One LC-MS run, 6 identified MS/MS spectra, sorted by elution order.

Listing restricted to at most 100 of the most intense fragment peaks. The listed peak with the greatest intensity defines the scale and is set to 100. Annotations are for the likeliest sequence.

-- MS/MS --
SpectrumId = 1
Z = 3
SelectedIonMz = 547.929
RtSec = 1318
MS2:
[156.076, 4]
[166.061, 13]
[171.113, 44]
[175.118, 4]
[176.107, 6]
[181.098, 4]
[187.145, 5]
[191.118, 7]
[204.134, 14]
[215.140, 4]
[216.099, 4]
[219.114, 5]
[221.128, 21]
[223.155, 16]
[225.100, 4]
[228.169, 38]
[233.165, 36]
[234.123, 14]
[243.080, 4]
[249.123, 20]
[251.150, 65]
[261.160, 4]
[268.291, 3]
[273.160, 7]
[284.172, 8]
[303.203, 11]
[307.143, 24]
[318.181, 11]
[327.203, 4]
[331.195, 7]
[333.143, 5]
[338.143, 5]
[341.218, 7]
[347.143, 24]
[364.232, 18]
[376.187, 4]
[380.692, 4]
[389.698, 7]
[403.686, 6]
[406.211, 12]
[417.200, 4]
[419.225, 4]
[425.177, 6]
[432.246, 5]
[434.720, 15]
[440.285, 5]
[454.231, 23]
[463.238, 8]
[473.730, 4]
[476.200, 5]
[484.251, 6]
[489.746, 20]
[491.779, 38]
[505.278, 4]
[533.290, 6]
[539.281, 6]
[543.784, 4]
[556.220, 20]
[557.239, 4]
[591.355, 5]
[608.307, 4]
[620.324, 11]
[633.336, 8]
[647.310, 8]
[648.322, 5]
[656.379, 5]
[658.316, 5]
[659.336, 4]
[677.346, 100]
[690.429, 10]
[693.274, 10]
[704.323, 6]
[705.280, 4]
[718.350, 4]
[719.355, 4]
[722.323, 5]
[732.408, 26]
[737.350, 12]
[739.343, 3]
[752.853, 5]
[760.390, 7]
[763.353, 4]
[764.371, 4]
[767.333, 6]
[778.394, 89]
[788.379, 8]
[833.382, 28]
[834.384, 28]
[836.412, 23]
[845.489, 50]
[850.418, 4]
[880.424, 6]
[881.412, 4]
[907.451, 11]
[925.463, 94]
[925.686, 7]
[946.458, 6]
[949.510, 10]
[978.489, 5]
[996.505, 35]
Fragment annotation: [(608.31, "y5"), (737.35, "y6"), (836.41, "y7"), (949.51, "y8"), (543.78, "y9^2+"), (752.85, "y13^2+"), (225.10, "b2"), (425.18, "b4"), (556.22, "b5"), (693.27, "b6"), (347.14, "b6^2+"), (403.69, "b7^2+"), (338.14, "b6-H2O^2+"), (739.34, "b13-H2O^2+")]
Potential peptides: {"HSEAMHIVESC(cam)TLK": 0.90}
Modified residues: carbamidomethylation on C11
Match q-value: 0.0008
Protein match: Tyrosine-protein kinase receptor (ROS1, F6XJD0)
Another precursor seems to contribute: FLDAYAEHK (2+, m/z 547.27): b2 261.16, y2 284.17, b3 376.19, y4 484.25, y5 647.31, y6 718.35, y7 833.38, y8 946.46

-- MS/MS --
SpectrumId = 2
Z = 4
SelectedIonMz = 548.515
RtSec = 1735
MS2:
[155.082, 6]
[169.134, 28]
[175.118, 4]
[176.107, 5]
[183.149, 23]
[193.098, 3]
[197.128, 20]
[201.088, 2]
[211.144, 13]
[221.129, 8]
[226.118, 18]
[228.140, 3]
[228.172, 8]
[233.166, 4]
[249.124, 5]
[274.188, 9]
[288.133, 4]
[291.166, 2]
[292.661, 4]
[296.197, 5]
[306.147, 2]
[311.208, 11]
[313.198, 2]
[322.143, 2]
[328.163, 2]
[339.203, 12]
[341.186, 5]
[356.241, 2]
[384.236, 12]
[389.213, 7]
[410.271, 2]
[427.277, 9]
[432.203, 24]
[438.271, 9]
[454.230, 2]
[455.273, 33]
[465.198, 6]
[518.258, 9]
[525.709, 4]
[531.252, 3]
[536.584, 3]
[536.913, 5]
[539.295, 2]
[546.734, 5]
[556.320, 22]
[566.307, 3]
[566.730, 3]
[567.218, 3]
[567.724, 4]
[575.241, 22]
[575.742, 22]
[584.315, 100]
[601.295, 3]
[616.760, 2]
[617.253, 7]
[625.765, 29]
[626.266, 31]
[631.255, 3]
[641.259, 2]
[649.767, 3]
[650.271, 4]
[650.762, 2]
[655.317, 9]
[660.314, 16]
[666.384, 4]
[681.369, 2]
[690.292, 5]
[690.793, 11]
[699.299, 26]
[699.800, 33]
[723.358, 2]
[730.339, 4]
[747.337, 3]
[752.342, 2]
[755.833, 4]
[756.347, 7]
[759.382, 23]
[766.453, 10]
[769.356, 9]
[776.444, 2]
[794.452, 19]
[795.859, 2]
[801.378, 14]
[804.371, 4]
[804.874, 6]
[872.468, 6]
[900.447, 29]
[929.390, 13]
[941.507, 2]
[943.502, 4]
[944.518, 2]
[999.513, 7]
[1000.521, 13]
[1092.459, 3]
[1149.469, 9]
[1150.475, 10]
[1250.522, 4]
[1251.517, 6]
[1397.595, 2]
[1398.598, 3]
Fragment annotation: [(274.19, "y2"), (389.21, "y3"), (518.26, "y4"), (655.32, "y5"), (328.16, "y5^2+"), (769.36, "y6"), (929.39, "y7"), (465.20, "y7^2+"), (1092.46, "y8"), (546.73, "y8^2+"), (1149.47, "y9"), (575.24, "y9^2+"), (1250.52, "y10"), (625.77, "y10^2+"), (1397.60, "y11"), (699.30, "y11^2+"), (755.83, "y12^2+"), (804.37, "y13^2+"), (536.58, "y13^3+"), (313.20, "b3"), (384.24, "b4"), (455.27, "b5"), (228.14, "b5^2+"), (584.32, "b6"), (292.66, "b6^2+"), (681.37, "b7"), (341.19, "b7^2+"), (794.45, "b8"), (752.34, "y6-NH3"), (566.73, "y9-NH3^2+"), (616.76, "y10-H2O^2+"), (617.25, "y10-NH3^2+"), (690.29, "y11-H2O^2+"), (690.79, "y11-NH3^2+"), (747.34, "y12-NH3^2+"), (795.86, "y13-NH3^2+"), (566.31, "b6-H2O"), (776.44, "b8-H2O"), (356.24, "a4"), (427.28, "a5"), (556.32, "a6"), (766.45, "a8"), (183.15, "PL-CO internal"), (201.09, "AE internal"), (211.14, "PL internal"), (221.13, "FT-CO internal"), (249.12, "FT internal"), (288.13, "FTG-H2O internal"), (306.15, "FTG internal"), (322.14, "TGY internal"), (536.91, "y13^3+ M+1"), (575.74, "y9^2+ M+1"), (626.27, "y10^2+ M+1"), (699.80, "y11^2+ M+1"), (804.87, "y13^2+ M+1"), (1150.48, "y9 M+1"), (1251.52, "y10 M+1"), (1398.60, "y11 M+1")]
Potential peptides: {"RGVAAEPLFTGYC(cam)NHEDRV": 0.99}
Modified residues: carbamidomethylation on C13
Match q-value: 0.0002
Protein match: Beta-hexosaminidase (HEXB, F6VE62)

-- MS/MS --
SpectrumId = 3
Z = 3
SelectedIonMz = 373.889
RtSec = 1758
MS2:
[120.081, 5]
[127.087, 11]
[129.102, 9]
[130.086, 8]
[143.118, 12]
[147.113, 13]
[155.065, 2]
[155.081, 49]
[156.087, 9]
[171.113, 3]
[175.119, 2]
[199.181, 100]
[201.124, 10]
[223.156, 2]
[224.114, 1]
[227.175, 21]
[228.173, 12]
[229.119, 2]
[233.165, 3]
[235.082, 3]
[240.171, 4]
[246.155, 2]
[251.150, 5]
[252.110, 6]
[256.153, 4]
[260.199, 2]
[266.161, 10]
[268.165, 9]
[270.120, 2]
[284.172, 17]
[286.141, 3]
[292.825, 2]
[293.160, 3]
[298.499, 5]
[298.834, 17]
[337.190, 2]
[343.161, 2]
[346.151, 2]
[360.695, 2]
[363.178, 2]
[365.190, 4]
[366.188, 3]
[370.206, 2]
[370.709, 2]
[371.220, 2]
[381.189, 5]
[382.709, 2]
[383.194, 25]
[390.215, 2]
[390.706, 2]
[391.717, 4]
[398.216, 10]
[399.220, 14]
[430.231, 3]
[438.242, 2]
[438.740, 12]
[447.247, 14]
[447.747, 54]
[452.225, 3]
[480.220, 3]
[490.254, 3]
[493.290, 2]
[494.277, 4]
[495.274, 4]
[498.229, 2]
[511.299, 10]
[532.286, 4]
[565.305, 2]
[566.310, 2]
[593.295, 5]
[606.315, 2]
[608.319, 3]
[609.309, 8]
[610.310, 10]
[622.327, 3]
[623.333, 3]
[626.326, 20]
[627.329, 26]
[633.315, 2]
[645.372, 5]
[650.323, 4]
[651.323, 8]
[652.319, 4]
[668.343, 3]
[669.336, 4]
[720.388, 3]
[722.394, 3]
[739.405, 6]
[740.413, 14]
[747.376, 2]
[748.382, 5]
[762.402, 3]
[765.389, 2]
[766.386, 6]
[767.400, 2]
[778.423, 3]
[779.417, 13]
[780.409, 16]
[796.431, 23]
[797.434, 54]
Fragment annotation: [(147.11, "y1"), (284.17, "y2"), (398.22, "y3"), (511.30, "y4"), (256.15, "y4^2+"), (626.33, "y5"), (739.41, "y6"), (370.21, "y6^2+"), (796.43, "y7"), (447.25, "y8^2+"), (298.50, "y8^3+"), (227.18, "b2"), (129.10, "y1-H2O"), (130.09, "y1-NH3"), (266.16, "y2-H2O"), (381.19, "y3-NH3"), (493.29, "y4-H2O"), (494.28, "y4-NH3"), (608.32, "y5-H2O"), (778.42, "y7-H2O"), (438.24, "y8-H2O^2+"), (495.27, "y9-NH3^2+"), (199.18, "a2"), (268.17, "LPG internal"), (286.14, "GID internal"), (343.16, "DLN internal"), (365.19, "LNH internal"), (383.19, "PGID internal"), (480.22, "DLNH internal")]
Potential peptides: {"LLPGIDLNHK": 0.99}
Modified residues: none
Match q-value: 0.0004
Protein match: Neprilysin (MME, F7B8E7)

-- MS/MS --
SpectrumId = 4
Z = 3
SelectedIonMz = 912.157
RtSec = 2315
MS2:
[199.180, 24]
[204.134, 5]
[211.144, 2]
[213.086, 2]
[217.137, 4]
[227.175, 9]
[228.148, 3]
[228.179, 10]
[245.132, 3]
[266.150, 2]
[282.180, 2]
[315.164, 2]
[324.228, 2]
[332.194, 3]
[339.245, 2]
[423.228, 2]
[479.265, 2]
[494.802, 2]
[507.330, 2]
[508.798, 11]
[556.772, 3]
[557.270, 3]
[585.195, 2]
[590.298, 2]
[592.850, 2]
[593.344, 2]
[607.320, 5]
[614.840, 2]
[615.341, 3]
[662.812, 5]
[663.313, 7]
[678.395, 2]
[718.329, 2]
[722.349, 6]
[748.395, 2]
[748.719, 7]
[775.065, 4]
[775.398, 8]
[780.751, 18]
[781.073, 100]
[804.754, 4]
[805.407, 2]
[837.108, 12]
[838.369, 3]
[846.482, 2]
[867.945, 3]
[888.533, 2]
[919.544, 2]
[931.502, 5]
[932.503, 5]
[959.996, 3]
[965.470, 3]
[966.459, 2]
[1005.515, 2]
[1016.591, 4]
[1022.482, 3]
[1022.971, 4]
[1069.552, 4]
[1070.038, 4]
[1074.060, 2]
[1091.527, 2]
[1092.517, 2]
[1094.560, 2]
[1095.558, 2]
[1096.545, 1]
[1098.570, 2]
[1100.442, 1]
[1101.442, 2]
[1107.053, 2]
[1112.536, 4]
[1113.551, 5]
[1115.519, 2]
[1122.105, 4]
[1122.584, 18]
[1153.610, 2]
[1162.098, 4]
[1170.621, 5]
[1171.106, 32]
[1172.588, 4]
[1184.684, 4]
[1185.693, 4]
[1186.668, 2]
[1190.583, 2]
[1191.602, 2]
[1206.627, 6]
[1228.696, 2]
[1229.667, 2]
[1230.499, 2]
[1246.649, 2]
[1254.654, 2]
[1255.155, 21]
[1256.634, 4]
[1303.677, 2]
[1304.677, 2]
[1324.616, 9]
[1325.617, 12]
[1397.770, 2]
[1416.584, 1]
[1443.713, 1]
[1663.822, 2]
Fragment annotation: [(204.13, "y2"), (332.19, "y3"), (479.27, "y4"), (607.32, "y5"), (722.35, "y6"), (965.47, "y8"), (1112.54, "y9"), (556.77, "y9^2+"), (1324.62, "y11"), (662.81, "y11^2+"), (1254.65, "y22^2+"), (227.18, "b2"), (324.23, "b3"), (315.16, "y3-NH3"), (590.30, "y5-NH3"), (718.33, "y12-NH3^2+"), (1162.10, "y20-NH3^2+"), (199.18, "a2"), (557.27, "y9^2+ M+1"), (663.31, "y11^2+ M+1"), (1325.62, "y11 M+1")]
Potential peptides: {"LIPAPPLDRVPLQPDFKDDQFQGK": 0.90}
Modified residues: none
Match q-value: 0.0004
Protein match: Lipocalin 2 (LCN2, A0A9L0SLH9)

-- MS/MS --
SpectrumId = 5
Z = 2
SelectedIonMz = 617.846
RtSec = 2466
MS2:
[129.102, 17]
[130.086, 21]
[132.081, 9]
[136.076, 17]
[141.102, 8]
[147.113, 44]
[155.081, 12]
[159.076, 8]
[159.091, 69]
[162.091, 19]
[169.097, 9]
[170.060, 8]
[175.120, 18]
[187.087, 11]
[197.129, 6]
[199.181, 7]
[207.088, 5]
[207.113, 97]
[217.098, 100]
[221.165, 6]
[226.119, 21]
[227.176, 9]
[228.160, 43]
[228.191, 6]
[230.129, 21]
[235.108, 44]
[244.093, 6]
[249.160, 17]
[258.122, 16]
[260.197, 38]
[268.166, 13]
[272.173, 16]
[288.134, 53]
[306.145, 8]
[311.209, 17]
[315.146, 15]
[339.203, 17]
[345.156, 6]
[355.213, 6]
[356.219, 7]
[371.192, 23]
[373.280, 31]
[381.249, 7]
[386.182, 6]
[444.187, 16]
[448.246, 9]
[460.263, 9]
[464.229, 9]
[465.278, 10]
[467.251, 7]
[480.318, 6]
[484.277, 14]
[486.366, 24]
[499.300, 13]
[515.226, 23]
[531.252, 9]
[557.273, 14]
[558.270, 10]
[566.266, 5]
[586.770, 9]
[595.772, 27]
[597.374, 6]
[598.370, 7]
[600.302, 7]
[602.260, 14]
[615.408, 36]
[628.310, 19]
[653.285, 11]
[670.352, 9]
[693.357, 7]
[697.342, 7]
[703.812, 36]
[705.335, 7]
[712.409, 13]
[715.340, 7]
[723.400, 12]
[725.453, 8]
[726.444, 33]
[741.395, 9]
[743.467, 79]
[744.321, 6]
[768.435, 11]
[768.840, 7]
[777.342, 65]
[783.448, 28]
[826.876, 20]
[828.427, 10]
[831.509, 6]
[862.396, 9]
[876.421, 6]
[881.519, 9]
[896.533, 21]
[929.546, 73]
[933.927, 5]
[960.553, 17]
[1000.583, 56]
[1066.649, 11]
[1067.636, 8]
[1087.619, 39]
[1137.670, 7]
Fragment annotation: [(147.11, "y1"), (260.20, "y2"), (373.28, "y3"), (486.37, "y4"), (615.41, "y5"), (743.47, "y6"), (929.55, "y7"), (465.28, "y7^2+"), (1000.58, "y8"), (1087.62, "y9"), (235.11, "b2"), (306.15, "b3"), (129.10, "y1-H2O"), (130.09, "y1-NH3"), (725.45, "y6-H2O"), (726.44, "y6-NH3"), (217.10, "b2-H2O"), (288.13, "b3-H2O"), (207.11, "a2"), (159.08, "SA internal"), (199.18, "II-CO internal"), (227.18, "II internal"), (230.13, "AW-CO internal"), (258.12, "AW internal"), (315.15, "WQ internal"), (345.16, "SAW internal"), (356.22, "EII internal"), (371.19, "QEI internal"), (386.18, "AWQ internal"), (444.19, "WQE internal"), (484.28, "QEII internal"), (515.23, "AWQE internal"), (557.27, "WQEI internal"), (159.09, "Imm-W")]
Potential peptides: {"FSAWQEIILK": 0.99}
Modified residues: none
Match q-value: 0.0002
Protein match: ADAM metallopeptidase domain 7 (ADAM7, A0A3Q2GXG2)

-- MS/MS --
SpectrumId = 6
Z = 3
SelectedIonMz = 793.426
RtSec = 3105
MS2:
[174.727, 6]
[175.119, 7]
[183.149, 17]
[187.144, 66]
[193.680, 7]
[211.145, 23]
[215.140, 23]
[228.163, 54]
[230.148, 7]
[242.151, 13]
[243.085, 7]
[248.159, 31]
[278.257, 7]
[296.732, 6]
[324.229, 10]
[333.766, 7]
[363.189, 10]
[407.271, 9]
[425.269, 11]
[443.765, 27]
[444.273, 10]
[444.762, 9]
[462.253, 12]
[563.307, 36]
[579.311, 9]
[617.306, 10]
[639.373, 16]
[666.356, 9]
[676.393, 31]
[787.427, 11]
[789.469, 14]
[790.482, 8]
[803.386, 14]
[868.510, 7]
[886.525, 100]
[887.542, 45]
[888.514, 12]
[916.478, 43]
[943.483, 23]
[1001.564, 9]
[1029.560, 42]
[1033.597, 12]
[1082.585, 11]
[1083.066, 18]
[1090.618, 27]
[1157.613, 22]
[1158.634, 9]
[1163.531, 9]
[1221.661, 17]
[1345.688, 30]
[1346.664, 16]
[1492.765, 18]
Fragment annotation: [(248.16, "y2"), (363.19, "y3"), (462.25, "y4"), (563.31, "y5"), (676.39, "y6"), (789.47, "y7"), (886.53, "y8"), (443.77, "y8^2+"), (1033.60, "y9"), (1090.62, "y10"), (1221.66, "y11"), (1082.59, "y18^2+"), (215.14, "b2"), (617.31, "b5"), (803.39, "b6"), (916.48, "b7"), (1029.56, "b8"), (1157.61, "b9"), (579.31, "b9^2+"), (1345.69, "b11"), (1492.77, "b12"), (230.15, "y2-H2O"), (868.51, "y8-H2O"), (666.36, "y12-H2O^2+"), (187.14, "a2"), (1001.56, "a8"), (787.43, "precursor-H2O^3+"), (183.15, "PL-CO internal"), (211.15, "PL internal"), (242.15, "LQ internal"), (324.23, "PLI internal"), (639.37, "PLITVD internal")]
Potential peptides: {"TIMDRWILQMGFPLITVDTK": 0.99}
Modified residues: none
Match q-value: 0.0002

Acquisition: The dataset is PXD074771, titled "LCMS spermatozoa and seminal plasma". The sample was obtained from Equus caballus. Paired proteomic comparison of seminal plasma and spermatozoa fractions obtained from the same ejaculates of adult stallions. The aim is to compare abundance-based functional specialization between the two semen compartments. Sample details: material: seminal plasma. Digested with trypsin. Instrument and fragmentation method: Q Exactive HF, HCD.